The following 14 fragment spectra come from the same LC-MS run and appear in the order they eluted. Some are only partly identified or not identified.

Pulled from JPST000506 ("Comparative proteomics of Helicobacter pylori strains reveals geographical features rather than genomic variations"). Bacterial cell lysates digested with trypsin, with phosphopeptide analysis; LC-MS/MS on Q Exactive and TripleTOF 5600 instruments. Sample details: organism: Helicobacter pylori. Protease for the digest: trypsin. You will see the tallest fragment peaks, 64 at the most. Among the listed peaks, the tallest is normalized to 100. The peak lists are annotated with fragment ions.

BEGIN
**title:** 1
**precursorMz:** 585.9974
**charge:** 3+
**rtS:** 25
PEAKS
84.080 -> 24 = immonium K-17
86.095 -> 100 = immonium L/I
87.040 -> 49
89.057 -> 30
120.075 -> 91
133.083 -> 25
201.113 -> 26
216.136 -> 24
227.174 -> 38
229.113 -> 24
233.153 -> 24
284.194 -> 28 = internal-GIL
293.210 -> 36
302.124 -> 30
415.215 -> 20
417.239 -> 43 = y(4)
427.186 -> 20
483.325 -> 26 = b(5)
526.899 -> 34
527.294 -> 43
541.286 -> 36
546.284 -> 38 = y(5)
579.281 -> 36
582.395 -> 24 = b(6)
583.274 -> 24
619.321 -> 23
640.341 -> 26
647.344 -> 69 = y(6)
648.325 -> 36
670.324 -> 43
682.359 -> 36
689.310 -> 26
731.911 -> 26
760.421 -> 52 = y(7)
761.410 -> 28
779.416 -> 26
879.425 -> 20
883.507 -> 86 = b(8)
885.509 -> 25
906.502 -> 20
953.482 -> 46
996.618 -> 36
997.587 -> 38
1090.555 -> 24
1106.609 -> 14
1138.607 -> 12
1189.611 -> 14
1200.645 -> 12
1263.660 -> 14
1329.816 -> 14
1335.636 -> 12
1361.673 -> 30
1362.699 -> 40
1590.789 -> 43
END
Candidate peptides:
- KAGILVWDLITEVNGK | 0.90

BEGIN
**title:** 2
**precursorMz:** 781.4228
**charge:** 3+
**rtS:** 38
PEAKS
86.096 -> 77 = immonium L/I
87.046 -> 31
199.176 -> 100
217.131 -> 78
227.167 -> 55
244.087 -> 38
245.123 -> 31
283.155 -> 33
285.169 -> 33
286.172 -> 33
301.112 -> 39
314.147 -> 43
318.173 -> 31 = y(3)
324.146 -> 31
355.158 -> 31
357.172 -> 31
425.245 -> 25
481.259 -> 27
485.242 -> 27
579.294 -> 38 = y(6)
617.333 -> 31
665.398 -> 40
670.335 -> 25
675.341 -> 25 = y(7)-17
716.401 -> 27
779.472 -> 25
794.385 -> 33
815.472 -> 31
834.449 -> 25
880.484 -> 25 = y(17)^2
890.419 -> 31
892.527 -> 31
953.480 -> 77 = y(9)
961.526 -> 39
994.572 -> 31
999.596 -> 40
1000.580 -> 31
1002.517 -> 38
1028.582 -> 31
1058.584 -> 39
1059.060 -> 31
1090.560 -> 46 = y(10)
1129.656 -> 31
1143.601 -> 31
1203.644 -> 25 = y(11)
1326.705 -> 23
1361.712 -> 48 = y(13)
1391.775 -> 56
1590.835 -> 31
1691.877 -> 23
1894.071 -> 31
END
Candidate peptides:
- LLIDQGIEVSALHFNIGFGGNK | 0.90

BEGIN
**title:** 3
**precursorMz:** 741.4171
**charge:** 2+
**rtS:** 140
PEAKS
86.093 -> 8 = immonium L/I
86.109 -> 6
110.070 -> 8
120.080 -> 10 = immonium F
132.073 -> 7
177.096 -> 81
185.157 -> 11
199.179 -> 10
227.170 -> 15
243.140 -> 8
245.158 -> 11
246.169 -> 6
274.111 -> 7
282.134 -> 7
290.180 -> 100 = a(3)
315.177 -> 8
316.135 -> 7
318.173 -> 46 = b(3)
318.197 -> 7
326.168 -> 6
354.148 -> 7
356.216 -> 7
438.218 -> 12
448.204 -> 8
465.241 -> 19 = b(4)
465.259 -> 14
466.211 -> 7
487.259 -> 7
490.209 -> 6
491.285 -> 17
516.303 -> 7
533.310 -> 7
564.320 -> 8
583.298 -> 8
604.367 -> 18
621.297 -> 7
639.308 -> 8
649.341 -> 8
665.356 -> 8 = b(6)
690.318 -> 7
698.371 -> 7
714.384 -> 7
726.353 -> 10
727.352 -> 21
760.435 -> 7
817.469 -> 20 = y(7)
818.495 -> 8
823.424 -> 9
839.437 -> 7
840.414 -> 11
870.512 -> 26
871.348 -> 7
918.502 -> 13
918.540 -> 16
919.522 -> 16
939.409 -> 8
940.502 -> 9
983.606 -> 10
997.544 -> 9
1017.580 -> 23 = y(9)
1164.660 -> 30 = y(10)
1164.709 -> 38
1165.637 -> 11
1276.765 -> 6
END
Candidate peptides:
- LGFFSLAPLEFLK | 0.90

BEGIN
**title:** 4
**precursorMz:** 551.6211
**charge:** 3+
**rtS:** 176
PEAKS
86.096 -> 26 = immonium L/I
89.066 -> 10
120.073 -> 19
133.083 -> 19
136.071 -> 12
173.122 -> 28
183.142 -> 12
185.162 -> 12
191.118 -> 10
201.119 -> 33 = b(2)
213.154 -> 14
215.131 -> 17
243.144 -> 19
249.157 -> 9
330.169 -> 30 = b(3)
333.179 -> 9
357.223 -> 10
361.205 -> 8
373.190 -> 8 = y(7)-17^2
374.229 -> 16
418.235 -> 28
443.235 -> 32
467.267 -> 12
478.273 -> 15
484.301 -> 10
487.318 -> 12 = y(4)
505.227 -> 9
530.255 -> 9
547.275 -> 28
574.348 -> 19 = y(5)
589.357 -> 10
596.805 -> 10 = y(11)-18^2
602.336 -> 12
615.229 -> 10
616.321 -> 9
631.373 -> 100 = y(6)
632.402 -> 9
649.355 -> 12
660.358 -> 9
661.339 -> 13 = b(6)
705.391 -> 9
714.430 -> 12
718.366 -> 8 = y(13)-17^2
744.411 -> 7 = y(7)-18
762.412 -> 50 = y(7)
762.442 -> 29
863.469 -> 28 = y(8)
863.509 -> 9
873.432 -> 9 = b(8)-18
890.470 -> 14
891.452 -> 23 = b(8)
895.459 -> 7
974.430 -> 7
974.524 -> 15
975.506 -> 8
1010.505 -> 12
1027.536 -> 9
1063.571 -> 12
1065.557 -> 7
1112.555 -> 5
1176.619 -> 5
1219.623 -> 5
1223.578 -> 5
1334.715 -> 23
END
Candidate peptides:
- SLELFAETMGSLNLK | 0.90

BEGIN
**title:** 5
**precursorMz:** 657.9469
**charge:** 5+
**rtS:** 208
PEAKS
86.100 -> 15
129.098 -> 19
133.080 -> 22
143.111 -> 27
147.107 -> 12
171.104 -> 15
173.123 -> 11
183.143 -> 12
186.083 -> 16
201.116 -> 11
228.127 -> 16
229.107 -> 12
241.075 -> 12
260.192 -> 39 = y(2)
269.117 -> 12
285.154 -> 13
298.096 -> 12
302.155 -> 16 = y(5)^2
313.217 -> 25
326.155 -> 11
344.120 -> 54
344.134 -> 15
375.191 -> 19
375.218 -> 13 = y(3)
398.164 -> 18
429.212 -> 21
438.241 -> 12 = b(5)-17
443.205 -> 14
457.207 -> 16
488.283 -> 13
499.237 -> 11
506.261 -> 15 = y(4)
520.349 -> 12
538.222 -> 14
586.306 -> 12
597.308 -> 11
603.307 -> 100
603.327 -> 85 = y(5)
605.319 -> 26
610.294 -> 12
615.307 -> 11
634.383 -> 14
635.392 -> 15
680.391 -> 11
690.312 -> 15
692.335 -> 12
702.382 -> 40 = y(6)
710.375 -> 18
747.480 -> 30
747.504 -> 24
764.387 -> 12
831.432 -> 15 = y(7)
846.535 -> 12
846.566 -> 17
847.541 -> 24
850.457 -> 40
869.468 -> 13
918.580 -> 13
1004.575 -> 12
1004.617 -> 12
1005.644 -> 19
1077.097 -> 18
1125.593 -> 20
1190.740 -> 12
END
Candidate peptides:
- GLGNLFSLVHESQKPISYLSVGQEVPMDLK | 0.60

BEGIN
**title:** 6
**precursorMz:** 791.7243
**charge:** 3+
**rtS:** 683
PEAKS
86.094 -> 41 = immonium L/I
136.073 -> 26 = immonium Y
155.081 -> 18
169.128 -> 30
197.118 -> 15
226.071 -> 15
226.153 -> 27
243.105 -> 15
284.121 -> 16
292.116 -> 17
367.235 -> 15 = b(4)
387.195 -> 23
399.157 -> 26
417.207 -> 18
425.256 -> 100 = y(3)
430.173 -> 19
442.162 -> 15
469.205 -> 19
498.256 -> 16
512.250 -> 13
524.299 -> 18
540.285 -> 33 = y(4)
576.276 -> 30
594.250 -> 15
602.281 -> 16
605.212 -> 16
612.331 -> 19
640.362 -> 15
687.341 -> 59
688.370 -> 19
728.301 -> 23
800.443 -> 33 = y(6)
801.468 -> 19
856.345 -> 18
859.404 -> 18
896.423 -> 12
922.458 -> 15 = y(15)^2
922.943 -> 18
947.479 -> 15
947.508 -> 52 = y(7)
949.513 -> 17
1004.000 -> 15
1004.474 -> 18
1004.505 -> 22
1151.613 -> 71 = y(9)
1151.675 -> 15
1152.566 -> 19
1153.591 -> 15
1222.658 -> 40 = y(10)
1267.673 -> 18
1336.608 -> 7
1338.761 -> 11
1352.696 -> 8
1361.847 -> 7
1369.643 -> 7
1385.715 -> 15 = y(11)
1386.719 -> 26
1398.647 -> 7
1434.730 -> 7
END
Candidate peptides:
- LGPVYTDQNYAGFFIFDHLR | 0.90

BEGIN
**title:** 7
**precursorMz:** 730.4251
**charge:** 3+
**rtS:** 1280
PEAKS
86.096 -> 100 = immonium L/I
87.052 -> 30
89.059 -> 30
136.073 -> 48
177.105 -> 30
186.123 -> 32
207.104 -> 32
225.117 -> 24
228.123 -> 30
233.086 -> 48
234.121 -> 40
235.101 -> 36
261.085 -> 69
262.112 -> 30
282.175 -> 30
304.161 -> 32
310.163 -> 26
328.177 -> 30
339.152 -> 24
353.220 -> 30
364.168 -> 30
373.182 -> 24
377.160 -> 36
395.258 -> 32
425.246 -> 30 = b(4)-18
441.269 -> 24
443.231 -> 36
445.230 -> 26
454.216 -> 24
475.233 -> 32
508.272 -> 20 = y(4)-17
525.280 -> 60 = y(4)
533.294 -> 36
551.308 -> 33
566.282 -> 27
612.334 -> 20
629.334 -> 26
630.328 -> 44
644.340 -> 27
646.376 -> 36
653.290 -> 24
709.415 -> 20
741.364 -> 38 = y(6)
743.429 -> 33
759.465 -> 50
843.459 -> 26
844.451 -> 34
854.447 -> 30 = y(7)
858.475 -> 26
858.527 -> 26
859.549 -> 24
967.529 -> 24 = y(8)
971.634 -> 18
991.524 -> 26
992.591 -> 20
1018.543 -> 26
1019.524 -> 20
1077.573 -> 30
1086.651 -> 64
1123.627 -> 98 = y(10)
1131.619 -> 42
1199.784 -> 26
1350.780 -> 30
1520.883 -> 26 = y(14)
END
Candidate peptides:
- IIESLIGLNIGVLITDHNVR | 0.90

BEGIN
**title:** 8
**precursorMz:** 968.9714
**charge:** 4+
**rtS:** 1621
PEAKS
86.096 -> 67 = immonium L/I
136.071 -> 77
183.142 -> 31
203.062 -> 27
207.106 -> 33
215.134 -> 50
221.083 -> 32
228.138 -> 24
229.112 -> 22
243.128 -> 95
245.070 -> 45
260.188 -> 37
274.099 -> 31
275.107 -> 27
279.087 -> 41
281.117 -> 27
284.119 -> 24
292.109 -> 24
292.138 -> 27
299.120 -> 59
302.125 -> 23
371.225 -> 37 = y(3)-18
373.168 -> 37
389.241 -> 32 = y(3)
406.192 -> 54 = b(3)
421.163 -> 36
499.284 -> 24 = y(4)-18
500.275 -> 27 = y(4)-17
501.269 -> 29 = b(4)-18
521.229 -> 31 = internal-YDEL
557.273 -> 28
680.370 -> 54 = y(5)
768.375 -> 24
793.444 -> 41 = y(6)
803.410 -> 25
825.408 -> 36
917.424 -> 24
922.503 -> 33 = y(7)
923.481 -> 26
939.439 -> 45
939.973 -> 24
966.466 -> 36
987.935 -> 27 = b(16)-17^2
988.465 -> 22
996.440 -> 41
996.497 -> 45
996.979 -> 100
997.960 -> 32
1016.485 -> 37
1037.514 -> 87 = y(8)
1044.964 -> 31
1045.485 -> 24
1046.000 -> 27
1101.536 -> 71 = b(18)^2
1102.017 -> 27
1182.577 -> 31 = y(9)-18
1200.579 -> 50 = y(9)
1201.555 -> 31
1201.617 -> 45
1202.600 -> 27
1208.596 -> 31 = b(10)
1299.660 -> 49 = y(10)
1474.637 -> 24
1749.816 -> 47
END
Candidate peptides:
- IEYLNTLSHHYYNLDDPIVSDAVYDELYQELK | 0.90

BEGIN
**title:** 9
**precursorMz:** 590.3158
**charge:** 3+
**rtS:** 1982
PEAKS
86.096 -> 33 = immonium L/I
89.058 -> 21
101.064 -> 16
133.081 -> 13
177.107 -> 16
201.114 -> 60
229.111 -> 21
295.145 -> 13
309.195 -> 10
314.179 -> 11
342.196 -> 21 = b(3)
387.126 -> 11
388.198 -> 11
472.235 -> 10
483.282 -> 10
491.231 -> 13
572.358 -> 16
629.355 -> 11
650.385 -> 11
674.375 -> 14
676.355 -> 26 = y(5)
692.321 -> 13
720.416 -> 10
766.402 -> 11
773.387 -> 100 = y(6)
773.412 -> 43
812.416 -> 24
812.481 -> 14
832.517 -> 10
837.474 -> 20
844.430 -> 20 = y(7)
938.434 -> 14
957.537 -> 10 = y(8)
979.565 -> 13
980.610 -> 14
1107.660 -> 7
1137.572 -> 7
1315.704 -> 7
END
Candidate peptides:
- DLLLDIEIAPC[+57.0215]EIVR | 0.90

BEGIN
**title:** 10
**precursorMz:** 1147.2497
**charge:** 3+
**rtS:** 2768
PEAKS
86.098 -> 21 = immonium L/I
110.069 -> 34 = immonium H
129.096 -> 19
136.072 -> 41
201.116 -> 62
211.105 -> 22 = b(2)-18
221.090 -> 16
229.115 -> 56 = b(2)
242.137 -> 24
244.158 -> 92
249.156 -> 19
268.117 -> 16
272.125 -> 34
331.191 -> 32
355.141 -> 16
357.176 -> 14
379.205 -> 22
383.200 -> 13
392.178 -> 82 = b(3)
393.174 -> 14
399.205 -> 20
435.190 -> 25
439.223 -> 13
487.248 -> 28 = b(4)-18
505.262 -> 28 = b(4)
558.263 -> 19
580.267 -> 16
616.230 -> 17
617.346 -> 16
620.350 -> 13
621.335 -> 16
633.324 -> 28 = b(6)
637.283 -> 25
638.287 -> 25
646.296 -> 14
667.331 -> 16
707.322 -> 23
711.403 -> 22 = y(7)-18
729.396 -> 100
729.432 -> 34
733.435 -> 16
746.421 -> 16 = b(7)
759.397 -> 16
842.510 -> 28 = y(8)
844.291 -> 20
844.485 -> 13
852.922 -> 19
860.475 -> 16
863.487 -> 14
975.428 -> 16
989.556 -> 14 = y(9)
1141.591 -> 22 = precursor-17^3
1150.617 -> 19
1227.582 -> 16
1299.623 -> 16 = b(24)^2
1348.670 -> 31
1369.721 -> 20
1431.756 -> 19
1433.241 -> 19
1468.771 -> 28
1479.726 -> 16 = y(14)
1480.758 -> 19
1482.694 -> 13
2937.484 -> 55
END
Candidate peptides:
- EVYIAGILQHIEEAGIHSGDSAC[+57.0215]FIPSTLSPK | 0.90

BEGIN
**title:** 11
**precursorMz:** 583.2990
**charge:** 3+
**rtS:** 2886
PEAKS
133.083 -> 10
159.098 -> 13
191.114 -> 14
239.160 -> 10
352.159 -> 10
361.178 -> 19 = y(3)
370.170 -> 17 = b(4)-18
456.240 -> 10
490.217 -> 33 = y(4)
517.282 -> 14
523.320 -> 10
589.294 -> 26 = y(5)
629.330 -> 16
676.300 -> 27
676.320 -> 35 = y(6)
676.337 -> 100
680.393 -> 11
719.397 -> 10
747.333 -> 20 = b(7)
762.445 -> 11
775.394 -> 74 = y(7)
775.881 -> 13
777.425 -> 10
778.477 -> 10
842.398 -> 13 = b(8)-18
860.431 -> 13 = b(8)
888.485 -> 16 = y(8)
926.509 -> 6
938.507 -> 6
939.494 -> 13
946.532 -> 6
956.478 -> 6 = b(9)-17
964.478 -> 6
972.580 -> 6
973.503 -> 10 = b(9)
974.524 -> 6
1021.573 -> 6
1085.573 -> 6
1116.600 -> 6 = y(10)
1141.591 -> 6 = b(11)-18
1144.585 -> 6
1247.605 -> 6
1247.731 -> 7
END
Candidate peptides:
- VNSSLMDLLVSVEEGR | 0.99

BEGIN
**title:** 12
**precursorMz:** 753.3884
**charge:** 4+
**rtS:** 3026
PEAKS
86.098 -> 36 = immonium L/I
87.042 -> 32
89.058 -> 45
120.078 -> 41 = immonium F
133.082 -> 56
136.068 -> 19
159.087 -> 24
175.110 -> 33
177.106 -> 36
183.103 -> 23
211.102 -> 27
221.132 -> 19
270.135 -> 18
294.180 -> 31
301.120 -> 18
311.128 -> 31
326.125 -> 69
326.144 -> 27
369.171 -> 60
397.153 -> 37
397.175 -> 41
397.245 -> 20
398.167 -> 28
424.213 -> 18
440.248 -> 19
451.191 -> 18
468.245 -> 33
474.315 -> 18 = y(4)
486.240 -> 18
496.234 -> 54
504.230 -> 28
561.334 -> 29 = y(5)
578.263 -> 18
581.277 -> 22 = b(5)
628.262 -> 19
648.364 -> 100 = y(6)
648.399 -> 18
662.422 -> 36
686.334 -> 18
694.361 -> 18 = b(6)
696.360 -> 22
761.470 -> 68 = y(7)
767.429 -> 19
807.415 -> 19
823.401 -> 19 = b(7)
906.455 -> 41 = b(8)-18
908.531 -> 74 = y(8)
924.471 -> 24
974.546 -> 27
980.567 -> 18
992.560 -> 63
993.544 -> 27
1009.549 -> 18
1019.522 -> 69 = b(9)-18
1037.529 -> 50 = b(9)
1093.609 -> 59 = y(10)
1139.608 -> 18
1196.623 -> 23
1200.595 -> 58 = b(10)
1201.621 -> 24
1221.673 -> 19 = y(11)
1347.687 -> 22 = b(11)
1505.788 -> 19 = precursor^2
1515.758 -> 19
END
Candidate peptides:
- SLNHELETLYFMPTLQNAFISSSIVR | 0.90

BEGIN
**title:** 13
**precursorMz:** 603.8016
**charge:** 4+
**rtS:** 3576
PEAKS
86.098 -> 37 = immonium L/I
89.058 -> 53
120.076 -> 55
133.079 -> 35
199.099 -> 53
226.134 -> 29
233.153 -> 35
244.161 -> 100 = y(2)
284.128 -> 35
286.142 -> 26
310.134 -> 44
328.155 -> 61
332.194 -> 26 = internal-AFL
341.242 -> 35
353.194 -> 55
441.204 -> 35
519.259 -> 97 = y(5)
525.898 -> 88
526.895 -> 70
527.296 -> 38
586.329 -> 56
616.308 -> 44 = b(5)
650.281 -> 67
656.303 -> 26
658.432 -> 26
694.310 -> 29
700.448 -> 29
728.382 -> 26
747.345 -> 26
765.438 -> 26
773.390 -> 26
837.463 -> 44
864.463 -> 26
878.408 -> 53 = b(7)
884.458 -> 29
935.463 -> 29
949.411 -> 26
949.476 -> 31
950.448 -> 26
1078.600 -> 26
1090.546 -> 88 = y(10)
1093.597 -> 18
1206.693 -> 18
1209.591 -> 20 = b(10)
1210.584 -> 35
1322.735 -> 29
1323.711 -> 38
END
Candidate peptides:
- KVLC[+57.0215]DFDAFLLPETLMSGMPK | 0.90

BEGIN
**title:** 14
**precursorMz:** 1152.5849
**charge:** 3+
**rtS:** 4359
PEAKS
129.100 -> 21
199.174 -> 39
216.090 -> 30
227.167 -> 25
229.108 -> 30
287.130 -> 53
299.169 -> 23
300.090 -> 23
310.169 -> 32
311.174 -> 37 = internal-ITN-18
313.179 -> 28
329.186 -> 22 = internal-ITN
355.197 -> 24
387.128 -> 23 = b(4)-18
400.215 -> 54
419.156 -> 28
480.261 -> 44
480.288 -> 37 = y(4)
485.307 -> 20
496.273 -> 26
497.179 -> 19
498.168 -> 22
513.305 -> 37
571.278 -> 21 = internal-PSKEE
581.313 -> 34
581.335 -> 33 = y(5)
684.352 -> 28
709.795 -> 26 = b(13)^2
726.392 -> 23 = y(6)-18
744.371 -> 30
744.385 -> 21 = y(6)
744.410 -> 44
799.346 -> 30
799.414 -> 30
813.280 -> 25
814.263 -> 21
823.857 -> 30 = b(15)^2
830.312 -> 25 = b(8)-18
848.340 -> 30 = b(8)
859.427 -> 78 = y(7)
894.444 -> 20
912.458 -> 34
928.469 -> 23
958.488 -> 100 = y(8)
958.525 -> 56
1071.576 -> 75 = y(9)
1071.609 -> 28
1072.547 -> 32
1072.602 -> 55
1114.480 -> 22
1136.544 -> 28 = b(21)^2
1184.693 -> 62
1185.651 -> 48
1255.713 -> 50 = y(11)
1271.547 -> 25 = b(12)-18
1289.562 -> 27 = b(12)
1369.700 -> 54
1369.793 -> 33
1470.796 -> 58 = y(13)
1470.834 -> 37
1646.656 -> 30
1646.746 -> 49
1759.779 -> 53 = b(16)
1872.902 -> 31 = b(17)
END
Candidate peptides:
- EGMSQSNNPSKEELDLIITNALIVDYTGIYK | 0.90